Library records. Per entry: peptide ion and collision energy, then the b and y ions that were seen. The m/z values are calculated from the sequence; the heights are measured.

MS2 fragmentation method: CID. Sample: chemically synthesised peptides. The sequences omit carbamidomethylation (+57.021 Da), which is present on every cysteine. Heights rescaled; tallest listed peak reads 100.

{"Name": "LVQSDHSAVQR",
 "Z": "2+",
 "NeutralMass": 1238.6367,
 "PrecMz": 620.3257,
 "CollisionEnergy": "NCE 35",
 "data": [[213.160, 11, "b2"], [303.178, 13, "y2"], [340.672, 4, "b6++"], [341.218, 15, "b3"], [349.191, 6, "y6++"], [402.246, 17, "y3"], [406.704, 2, "y7++"], [428.250, 4, "b4"], [450.220, 11, "y8++"], [473.283, 26, "y4"], [514.249, 100, "y9++"], [543.277, 15, "b5"], [560.315, 60, "y5"], [563.784, 66, "y10++"], [680.336, 28, "b6"], [697.374, 87, "y6"], [767.368, 15, "b7"], [812.401, 34, "y7"], [838.405, 13, "b8"], [899.433, 92, "y8"], [937.474, 17, "b9"], [1027.492, 49, "y9"], [1065.532, 15, "b10"]]}

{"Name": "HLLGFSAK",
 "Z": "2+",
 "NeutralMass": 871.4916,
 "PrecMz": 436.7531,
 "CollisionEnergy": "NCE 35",
 "data": [[147.113, 3, "y1"], [218.150, 2, "y2"], [251.150, 53, "b2"], [305.182, 3, "y3"], [328.182, 3, "b6++"], [364.234, 4, "b3"], [421.256, 2, "b4"], [452.250, 1, "y4"], [509.272, 20, "y5"], [568.324, 3, "b5"], [622.356, 100, "y6"], [655.356, 5, "b6"], [726.393, 12, "b7"], [735.440, 35, "y7"]]}

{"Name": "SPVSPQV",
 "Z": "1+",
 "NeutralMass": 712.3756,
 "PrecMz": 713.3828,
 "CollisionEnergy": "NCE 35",
 "data": [[246.145, 3, "y2"], [284.160, 2, "b3"], [343.198, 100, "y3"], [371.193, 7, "b4"], [430.230, 32, "y4"], [468.245, 2, "b5"], [529.298, 2, "y5"], [596.304, 19, "b6"], [626.351, 3, "y6"]]}

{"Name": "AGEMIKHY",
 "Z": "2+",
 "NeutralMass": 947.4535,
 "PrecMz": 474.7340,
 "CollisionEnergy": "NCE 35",
 "data": [[182.081, 62, "y1"], [258.108, 38, "b3"], [319.140, 75, "y2"], [346.183, 62, "y5++"], [384.197, 88, "b7++"], [389.149, 38, "b4"], [410.705, 75, "y6++"], [439.215, 75, "y7++"], [447.235, 50, "y3"], [502.233, 12, "b5"], [560.319, 38, "y4"], [691.360, 100, "y5"], [767.387, 25, "b7"]]}

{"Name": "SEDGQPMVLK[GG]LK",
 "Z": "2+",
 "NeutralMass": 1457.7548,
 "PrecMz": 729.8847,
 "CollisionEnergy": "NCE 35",
 "data": [[217.082, 1, "b2"], [260.197, 2, "y2"], [332.109, 4, "b3"], [389.130, 4, "b4"], [471.794, 5, "y7++"], [502.335, 7, "y3"], [517.189, 13, "b5"], [564.334, 3, "y9++"], [614.242, 2, "b6"], [615.419, 17, "y4"], [621.847, 9, "y10++"], [656.832, 2, "b11++"], [686.369, 1, "y11++"], [714.487, 5, "y5"], [844.351, 6, "b8"], [845.528, 3, "y6"], [942.581, 100, "y7"], [957.435, 2, "b9"], [1070.639, 2, "y8"], [1127.661, 3, "y9"], [1199.573, 3, "b10"], [1242.688, 2, "y10"], [1312.657, 4, "b11"]]}

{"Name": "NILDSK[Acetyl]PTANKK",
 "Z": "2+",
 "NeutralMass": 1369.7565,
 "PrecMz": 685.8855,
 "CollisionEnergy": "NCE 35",
 "data": [[228.134, 15, "b2"], [275.208, 2, "y2"], [341.218, 15, "b3"], [357.195, 2, "b6++"], [389.251, 6, "y3"], [414.751, 7, "y7++"], [456.245, 14, "b4"], [458.267, 15, "y8++"], [460.288, 6, "y4"], [491.764, 4, "b9++"], [515.780, 9, "y9++"], [543.277, 5, "b5"], [561.336, 3, "y5"], [572.322, 100, "y10++"], [612.833, 9, "b11++"], [628.864, 15, "y11++"], [658.388, 99, "y6"], [713.383, 11, "b6"], [810.436, 3, "b7"], [828.494, 16, "y7"], [911.483, 3, "b8"], [915.526, 66, "y8"], [982.520, 3, "b9"], [1030.553, 61, "y9"], [1096.563, 5, "b10"], [1143.637, 50, "y10"], [1224.658, 13, "b11"]]}

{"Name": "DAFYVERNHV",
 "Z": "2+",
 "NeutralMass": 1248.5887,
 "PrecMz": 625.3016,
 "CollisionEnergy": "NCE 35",
 "data": [[187.071, 2, "b2"], [255.145, 5, "y2"], [334.140, 24, "b3"], [369.188, 4, "y3"], [377.204, 2, "y6++"], [458.735, 22, "y7++"], [497.203, 15, "b4"], [498.233, 3, "b8++"], [525.289, 24, "y4"], [532.270, 46, "y8++"], [566.762, 100, "b9++"], [567.788, 55, "y9++"], [596.271, 7, "b5"], [654.332, 41, "y5"], [725.314, 3, "b6"], [753.400, 47, "y6"], [881.415, 9, "b7"], [916.464, 33, "y7"], [995.458, 24, "b8"], [1063.532, 4, "y8"], [1132.517, 5, "b9"]]}

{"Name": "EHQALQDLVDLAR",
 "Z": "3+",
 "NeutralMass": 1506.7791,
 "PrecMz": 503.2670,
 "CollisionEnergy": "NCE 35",
 "data": [[246.156, 6, "y2"], [287.171, 4, "y5++"], [343.713, 3, "y6++"], [354.177, 4, "b6++"], [465.256, 8, "y8++"], [466.204, 5, "b4"], [468.233, 3, "b8++"], [474.267, 100, "y4"], [517.767, 74, "b9++"], [521.798, 1, "y9++"], [573.336, 97, "y5"], [575.280, 23, "b10++"], [579.289, 10, "b5"], [631.822, 13, "b11++"], [667.341, 5, "b12++"], [686.420, 6, "y6"], [707.347, 6, "b6"], [801.446, 17, "y7"], [822.374, 13, "b7"], [935.458, 8, "b8"]]}

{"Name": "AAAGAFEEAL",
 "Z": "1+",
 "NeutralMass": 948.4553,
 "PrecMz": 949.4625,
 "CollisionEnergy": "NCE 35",
 "data": [[342.177, 1, "b5"], [461.224, 2, "y4"], [489.246, 8, "b6"], [608.293, 5, "y5"], [618.288, 12, "b7"], [736.351, 4, "y7"], [747.331, 53, "b8"], [807.388, 14, "y8"], [818.368, 100, "b9"]]}

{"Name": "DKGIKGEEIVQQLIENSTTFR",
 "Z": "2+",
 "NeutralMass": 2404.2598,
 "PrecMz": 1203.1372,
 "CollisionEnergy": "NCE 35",
 "data": [[414.235, 2, "b4"], [423.235, 1, "y3"], [524.283, 3, "y4"], [542.330, 4, "b5"], [611.315, 5, "y5"], [725.358, 17, "y6"], [728.394, 3, "b7"], [839.444, 1, "y14++"], [840.962, 1, "b15++"], [854.400, 26, "y7"], [857.436, 5, "b8"], [967.484, 20, "y8"], [970.520, 10, "b9"], [996.523, 20, "y17++"], [1053.066, 4, "y18++"], [1069.589, 14, "b10"], [1080.568, 18, "y9"], [1081.576, 25, "y19++"], [1145.624, 100, "y20++"], [1208.627, 7, "y10"], [1325.706, 7, "b12"], [1336.686, 27, "y11"], [1435.754, 29, "y12"], [1438.790, 10, "b13"], [1548.838, 15, "y13"], [1551.874, 12, "b14"], [1677.881, 12, "y14"], [1680.917, 8, "b15"], [1794.960, 3, "b16"], [1806.923, 5, "y15"], [1863.945, 29, "y16"], [1881.992, 1, "b17"], [1992.040, 4, "y17"]]}